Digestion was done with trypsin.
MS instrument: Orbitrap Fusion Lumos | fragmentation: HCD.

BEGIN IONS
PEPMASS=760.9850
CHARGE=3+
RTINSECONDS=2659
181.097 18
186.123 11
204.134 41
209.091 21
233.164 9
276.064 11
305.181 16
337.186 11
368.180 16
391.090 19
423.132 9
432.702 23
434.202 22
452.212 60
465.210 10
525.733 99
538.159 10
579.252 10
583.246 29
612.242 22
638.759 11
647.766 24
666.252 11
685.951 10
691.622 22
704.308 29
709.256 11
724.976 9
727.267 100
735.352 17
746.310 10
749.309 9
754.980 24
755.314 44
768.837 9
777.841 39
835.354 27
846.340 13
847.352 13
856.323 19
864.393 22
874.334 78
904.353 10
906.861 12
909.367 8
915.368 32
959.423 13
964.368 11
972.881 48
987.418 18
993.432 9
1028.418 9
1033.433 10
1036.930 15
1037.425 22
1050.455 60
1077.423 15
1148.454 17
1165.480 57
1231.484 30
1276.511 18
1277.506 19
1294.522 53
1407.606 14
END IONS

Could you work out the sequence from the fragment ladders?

The precursor is at m/z 760.9850, its charge is 3+, and its neutral mass is 2279.933 Da.

The y ions, taken from the C-terminus, build up from water plus a proton (19.018):
y2 204.134: +185.116 = a gap that fits G + K (order open)
y3 305.181: +101.047 = T
y4 465.210: +160.029 = C(+57.02)
y5 579.252: +114.042 = N
y6 735.352: +156.100 = R
y7 864.393: +129.041 = E
y8 993.432: +129.039 = E
y9 1050.455: +57.023 = G
y10 1165.480: +115.025 = D
y11 1294.522: +129.042 = E
y12 1407.606: +113.084 = L/I
From the final y ion to the full peptide (MH+): 873.33 = an open gap

The b ions, taken from the N-terminus, build up from a proton (1.007):
b2 209.091: +208.084 = a gap that fits A + H (order open)
b3 337.186: +128.095 = K
b4 452.212: +115.026 = D
b5 612.242: +160.030 = C(+57.02)
b6 727.267: +115.025 = D
b7 874.334: +147.067 = F
b8 987.418: +113.084 = L/I
b10 1231.484: +244.066 = a gap that fits D + E (order open)

Reading, N- to C-terminus: [208.084 Da]KDC(cam)DFLEDGEERNC(cam)T[185.116 Da] (unresolved stretches are given as masses). L = Leu or Ile.

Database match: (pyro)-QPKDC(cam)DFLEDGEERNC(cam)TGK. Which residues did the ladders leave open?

208.084 = (pyro)-QP (calculated 208.085)
185.116 = GK (calculated 185.116)
The whole peptide comes to 2279.942 Da, against 2279.933 measured.

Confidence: 0.99
Peak assignments: 181.10 [a2] | 186.12 [y2-H2O] | 204.13 [y2] | 209.09 [b2] | 276.06 [int. DC(cam)] | 305.18 [y3] | 337.19 [b3] | 368.18 [y6 2+] | 391.09 [int. DC(cam)D] | 423.13 [int. C(cam)DF] | 432.70 [y7 2+] | 434.20 [b4-H2O] | 452.21 [b4] | 465.21 [y4] | 525.73 [y9 2+] | 538.16 [int. DC(cam)DF] | 579.25 [y5] | 583.25 [y10 2+] | 612.24 [b5] | 638.76 [y11-H2O 2+] | 647.77 [y11 2+] | 691.62 [y17 3+] | 704.31 [y12 2+] | 709.26 [b6-H2O] | 727.27 [b6] | 735.35 [y6] | 754.98 [prec-H2O 3+] | 755.31 [prec-NH3 3+] | 768.84 [y13-H2O 2+] | 777.84 [y13 2+] | 835.35 [y14 2+] | 846.34 [a7] | 856.32 [b7-H2O] | 864.39 [y7] | 874.33 [b7] | 906.86 [y15-NH3 2+] | 915.37 [y15 2+] | 959.42 [a8] | 964.37 [y16-NH3 2+] | 972.88 [y16 2+] | 987.42 [b8] | 993.43 [y8] | 1028.42 [y17-NH3 2+] | 1033.43 [y9-NH3] | 1036.93 [y17 2+] | 1037.43 [y17 2+ iso1] | 1050.46 [y9] | 1148.45 [y10-NH3] | 1165.48 [y10] | 1231.48 [b10] | 1276.51 [y11-H2O] | 1277.51 [y11-NH3] | 1294.52 [y11] | 1407.61 [y12]